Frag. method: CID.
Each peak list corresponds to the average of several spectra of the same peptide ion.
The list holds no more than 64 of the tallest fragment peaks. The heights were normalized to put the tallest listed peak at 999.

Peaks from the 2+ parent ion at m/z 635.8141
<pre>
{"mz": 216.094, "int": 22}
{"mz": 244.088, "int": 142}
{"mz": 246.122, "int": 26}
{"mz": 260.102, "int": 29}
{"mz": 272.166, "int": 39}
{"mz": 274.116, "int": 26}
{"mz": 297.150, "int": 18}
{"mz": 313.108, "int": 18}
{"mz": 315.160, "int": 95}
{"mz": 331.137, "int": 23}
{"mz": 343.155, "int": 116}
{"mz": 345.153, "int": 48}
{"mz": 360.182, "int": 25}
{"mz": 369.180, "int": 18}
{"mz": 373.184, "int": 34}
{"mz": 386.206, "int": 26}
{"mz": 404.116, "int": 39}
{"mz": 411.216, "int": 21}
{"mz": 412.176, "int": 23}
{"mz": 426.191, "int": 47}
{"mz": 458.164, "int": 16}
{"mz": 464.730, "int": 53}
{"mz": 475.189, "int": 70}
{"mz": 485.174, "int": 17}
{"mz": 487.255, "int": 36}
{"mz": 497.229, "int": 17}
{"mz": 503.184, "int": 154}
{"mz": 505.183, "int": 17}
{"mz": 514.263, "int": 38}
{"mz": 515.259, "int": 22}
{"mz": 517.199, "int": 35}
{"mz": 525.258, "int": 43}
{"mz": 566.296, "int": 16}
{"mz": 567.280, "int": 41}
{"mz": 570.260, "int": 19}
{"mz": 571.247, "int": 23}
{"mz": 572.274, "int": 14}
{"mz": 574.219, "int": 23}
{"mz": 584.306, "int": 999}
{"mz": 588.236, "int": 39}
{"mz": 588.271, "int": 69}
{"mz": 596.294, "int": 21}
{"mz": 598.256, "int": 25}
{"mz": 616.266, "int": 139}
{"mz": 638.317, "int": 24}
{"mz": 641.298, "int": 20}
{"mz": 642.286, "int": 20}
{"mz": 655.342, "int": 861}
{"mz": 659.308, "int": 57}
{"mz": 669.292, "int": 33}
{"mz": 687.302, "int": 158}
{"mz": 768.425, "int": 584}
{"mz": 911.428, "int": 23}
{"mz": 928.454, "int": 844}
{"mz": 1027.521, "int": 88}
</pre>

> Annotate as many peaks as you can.
* 272.17 = y2
* 386.21 = y3
* 487.26 = y4
* 584.31 = y5
* 655.34 = y6
* 768.43 = y7
* 928.45 = y8
* 464.73 = y8++
* 1027.52 = y9
* 514.26 = y9++
* 244.09 = b3
* 343.16 = b4
* 503.18 = b5
* 616.27 = b6
* 687.30 = b7
* 369.18 = y3-NH3
* 566.30 = y5-H2O
* 567.28 = y5-NH3
* 638.32 = y6-NH3
* 911.43 = y8-NH3
* 485.17 = b5-H2O
* 598.26 = b6-H2O
* 669.29 = b7-H2O
* 216.09 = a3
* 315.16 = a4
* 475.19 = a5
* 588.27 = a6
* 659.31 = a7
* 246.12 = internal C(cam)L-CO
* 260.10 = internal VC(cam)
* 274.12 = internal C(cam)L
* 331.14 = internal AVC(cam)
* 345.15 = internal C(cam)LA
* 373.18 = internal VC(cam)L

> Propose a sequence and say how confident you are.
N(deam)GAVC(cam)LAPTNPR (prob. 0.99)

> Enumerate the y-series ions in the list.
y2, y3, y4, y5, y6, y7, y8 and y9.

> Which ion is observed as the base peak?
The ion y5 gives the peak at m/z 584.306; it corresponds to the last 5 residues (PTNPR), charge 1+.

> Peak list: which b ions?
b3, b4, b5, b6 and b7.

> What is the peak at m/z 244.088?
The peak at m/z 244.088 is b3: the first 3 residues (NGA), charge 1+.